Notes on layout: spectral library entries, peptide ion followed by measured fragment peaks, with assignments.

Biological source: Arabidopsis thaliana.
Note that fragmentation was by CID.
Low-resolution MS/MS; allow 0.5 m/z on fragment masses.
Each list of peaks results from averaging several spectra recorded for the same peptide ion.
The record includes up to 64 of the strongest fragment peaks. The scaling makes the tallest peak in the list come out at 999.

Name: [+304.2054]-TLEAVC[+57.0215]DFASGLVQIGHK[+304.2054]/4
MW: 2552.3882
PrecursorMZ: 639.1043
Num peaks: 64
359.93 291
379.93 128
409.71 231
418.29 91
448.12 96
451.29 206 y(1)
458.22 117
485.61 93
489.88 100
493.54 258
508.36 120
547.89 165
549.83 265
550.58 101
558.13 112
572.45 126
573.47 168
578.58 999 y(8)++
579.66 522
595.54 96
604.30 102
606.60 94
607.28 115
612.40 272
613.35 153
617.13 485
620.48 204 a(3)
621.54 213
622.19 620 y(9)++
623.06 92
624.09 237
625.50 92
628.38 147 y(3)-NH3
630.28 108
656.58 422 b(9)++
657.58 368
671.63 267
685.35 225
691.06 120
700.14 244 b(10)++
718.64 152
719.52 385 b(4)
721.77 105
728.28 207 b(11)++
731.20 158 y(11)++
784.55 103
788.48 222 y(12)++
789.13 206
801.77 170
802.68 113
807.36 111
818.53 283 b(5)
821.64 488
839.22 564
859.87 265
868.13 221
868.79 880 y(13)++
869.66 221
883.37 103
908.44 92
916.88 172
917.78 149
983.87 130
1093.65 168 b(7)
Match confidence: 99%

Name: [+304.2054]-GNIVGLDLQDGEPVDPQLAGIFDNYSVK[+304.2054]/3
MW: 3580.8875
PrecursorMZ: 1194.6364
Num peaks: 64
451.48 205 y(1)
637.60 153 y(3)
688.42 225 b(4)
721.40 97
858.73 118
869.88 85
878.50 371 y(13)++
879.34 315
892.31 90
914.73 99
936.00 168 y(14)++
936.75 281
943.03 88
973.36 95 b(7)
999.59 230
1000.40 171
1025.83 183
1029.51 188 y(6)
1034.03 823 y(16)++
1034.67 999
1035.38 217
1042.75 104
1047.37 133
1056.03 257
1056.84 284
1081.01 93
1083.05 107 b(18)++
1083.79 98
1086.82 92
1109.98 99
1118.80 128
1127.45 131 y(18)++
1128.09 98
1150.78 82
1163.77 88
1175.64 97 y(19)-H2O++
1176.73 526 y(7)
1177.64 251 y(7) 13C
1178.66 81
1180.65 122
1329.82 108 b(10)
1346.63 264 y(9)
1347.74 169 y(9) 13C
1363.84 100
1417.75 92 y(10)
1421.60 80
1447.89 156 y(24)++
1448.67 116
1473.53 222 b(25)++
1474.47 327
1515.62 822 b(12)
1516.83 759
1517.90 321
1557.47 180 b(27)-H2O++
1640.14 538
1640.90 110
1681.71 261
1682.62 223
1683.53 155
1712.03 376 b(14)
1712.98 298 b(14) 13C
1826.86 333 b(15)
1827.92 310 b(15) 13C
1829.02 109
Match confidence: 99%

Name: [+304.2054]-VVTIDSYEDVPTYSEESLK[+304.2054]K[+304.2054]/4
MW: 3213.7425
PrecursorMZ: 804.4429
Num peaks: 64
404.33 34 b(1)
442.45 27 y(2)++
451.31 50 y(1)
503.41 41 b(2)
532.93 40
538.34 19
539.11 44
542.22 22
546.97 47
596.60 29
597.55 176 y(10)+++
609.98 17
654.84 22
664.03 117 b(9)++
668.47 28
674.27 34
699.45 22 b(4)-H2O
704.49 24
709.29 17
711.83 19
713.53 127 b(10)++
714.82 36
717.51 42 b(4)
724.78 27
760.34 23
766.31 26
832.42 18
886.72 58
887.59 20
895.65 999 y(10)++
896.70 70
901.51 34 b(6)-H2O
919.67 22 b(6)
922.37 42
923.30 42
924.42 17
945.03 23 y(11)++
945.69 19
964.54 23
965.50 17
969.44 18
970.69 35
971.45 33
992.47 23
993.56 35
997.29 17
999.15 31
999.91 42
1002.31 36
1002.96 81 y(12)++
1003.86 58
1004.75 24
1010.75 42
1011.89 35
1060.25 131
1061.00 41
1067.10 121 y(13)++
1067.89 102
1068.76 56
1092.68 18
1148.97 17
1326.64 49 b(9)
1327.65 26 b(9) 13C
1426.82 32
Match confidence: 99%

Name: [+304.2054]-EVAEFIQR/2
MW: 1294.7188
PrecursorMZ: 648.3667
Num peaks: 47
304.23 25
390.28 46
418.41 175
435.30 37
451.26 52
532.51 30
534.40 39
563.39 408 y(4)
566.64 27
604.38 114 b(3)
613.47 37
626.61 30
638.40 70
639.31 267 precursor-H2O++
640.12 203
692.47 69 y(5)
745.64 17
763.49 290 y(6)
764.54 137 y(6) 13C
878.47 229
890.68 25
973.52 126
974.64 86
990.59 465
991.59 999
992.54 438
993.63 218 b(6)
1049.74 33
1074.69 70
1075.69 55
1076.76 114
1077.56 169
1078.57 81
1092.67 15
1120.68 47
1121.67 103 b(7)
1128.69 11
1129.67 27
1131.68 35
1132.71 36
1134.66 52
1135.75 55
1136.77 31
1138.74 22
1148.64 91
1150.70 93
1152.64 123
Match confidence: 98%

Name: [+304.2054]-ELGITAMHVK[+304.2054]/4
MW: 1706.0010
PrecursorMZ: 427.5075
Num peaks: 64
145.14 80
221.21 58
245.41 69
250.23 82
274.19 85
284.42 65
291.03 69
295.31 86
303.04 87
304.36 57
305.31 72
310.90 72
322.97 69
331.03 116
353.88 73
355.99 519
359.18 196
362.83 66
368.54 85
369.65 170
374.60 65
381.70 131
383.22 60
388.06 70
392.03 106
400.71 182
406.41 401 a(1)
409.81 504 b(5)++
412.55 81
414.03 59
416.75 120
418.52 328
419.27 171
420.81 165
434.21 109 b(1)
435.44 63
436.39 90
437.24 58
439.36 57
445.14 239 y(5)++ or b(6)++
451.27 110 y(1)
490.42 75
493.83 136
495.88 999 y(6)++
496.64 340
506.31 69
508.37 149
513.45 65
517.96 131
530.02 120
545.01 78
547.52 218 b(2)
548.54 82 b(2) 13C
552.51 189 y(7)++
555.86 74
561.23 148
563.31 96
570.48 58
571.93 168
574.24 96
580.22 75
581.06 272 y(8)++
604.47 289 b(3)
644.18 63
Match confidence: 98%